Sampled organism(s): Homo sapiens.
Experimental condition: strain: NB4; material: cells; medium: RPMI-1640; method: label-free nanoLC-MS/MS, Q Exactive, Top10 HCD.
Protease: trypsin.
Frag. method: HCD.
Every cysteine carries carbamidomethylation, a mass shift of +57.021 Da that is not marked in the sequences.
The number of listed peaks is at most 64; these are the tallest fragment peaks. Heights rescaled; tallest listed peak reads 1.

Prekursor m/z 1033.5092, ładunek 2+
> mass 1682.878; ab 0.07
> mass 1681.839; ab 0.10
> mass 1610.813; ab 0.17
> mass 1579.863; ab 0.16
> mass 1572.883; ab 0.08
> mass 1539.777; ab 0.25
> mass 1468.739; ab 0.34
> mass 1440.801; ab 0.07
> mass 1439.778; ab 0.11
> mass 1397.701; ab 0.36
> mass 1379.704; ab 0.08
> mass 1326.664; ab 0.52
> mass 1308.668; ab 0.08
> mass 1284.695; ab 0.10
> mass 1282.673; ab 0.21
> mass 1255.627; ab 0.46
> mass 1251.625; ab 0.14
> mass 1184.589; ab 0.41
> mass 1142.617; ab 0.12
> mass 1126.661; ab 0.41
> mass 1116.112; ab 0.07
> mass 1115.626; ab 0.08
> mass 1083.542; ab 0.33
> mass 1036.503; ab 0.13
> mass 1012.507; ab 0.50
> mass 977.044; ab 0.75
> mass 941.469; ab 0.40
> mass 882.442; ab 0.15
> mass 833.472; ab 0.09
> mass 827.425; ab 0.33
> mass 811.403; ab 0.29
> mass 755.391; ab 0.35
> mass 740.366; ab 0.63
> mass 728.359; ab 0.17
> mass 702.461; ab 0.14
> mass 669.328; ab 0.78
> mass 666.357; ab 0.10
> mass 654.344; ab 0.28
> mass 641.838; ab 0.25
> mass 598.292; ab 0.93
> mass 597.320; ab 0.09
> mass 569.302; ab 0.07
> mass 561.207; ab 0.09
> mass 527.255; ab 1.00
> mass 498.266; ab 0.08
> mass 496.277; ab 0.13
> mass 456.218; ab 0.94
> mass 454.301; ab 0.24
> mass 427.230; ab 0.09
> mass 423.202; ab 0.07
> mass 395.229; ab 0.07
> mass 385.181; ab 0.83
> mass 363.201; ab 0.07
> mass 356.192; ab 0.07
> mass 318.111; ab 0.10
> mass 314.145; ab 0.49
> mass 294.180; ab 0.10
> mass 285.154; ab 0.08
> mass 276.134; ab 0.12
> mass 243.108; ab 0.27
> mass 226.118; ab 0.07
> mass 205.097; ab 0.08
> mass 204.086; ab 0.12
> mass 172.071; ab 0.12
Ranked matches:
  [Carbamyl]-QAAAAAAAAAATAAWTGTTFTK, 90%
PTMs: carbamylation on the N-terminus | Formula: C90H140N26O30 | Monoisotopic mass: 2065.0229 Da | Intensity explained: 69% | Bonds covered: 19 of 21 | Source protein: Zinc finger RNA-binding protein (ZFR, Q96KR1) | Protein positions: 289-310 | Taxon: Homo sapiens | Neutral mass: 2065.004 Da | Order not fixed by the main ion series: F20-K22
Explained peaks: 395.229 = y3 | 496.277 = y4 | 597.320 = y5 | 654.344 = y6 | 755.391 = y7 | 941.469 = y8 | 1012.507 = y9 | 1083.542 = y10 | 1184.589 = y11 | 1255.627 = y12 | 1326.664 = y13 | 1397.701 = y14 | 1468.739 = y15 | 1539.777 = y16 | 1610.813 = y17 | 1681.839 = y18 | 172.071 = b1 | 243.108 = b2 | 314.145 = b3 | 385.181 = b4 | 456.218 = b5 | 527.255 = b6 | 598.292 = b7 | 669.328 = b8 | 740.366 = b9 | 811.403 = b10 | 882.442 = b11 | 285.154 = int. AAAA